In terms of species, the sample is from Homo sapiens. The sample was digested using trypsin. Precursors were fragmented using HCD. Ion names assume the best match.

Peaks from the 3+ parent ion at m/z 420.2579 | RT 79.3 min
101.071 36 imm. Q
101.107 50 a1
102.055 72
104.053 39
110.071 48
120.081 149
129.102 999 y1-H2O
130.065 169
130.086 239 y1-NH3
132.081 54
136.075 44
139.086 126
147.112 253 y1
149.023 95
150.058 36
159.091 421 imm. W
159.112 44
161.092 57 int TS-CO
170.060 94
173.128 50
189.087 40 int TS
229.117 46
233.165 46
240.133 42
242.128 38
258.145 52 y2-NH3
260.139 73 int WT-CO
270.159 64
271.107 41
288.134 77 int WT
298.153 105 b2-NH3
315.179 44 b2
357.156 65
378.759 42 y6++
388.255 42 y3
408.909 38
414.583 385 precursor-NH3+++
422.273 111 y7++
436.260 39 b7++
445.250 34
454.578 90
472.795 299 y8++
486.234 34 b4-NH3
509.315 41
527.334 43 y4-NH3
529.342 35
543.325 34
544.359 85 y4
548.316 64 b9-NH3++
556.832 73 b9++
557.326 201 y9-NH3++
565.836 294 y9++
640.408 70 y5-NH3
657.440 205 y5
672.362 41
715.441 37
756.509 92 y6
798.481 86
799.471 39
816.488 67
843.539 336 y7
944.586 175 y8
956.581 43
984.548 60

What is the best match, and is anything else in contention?
KWTSVIRLQK (0.99)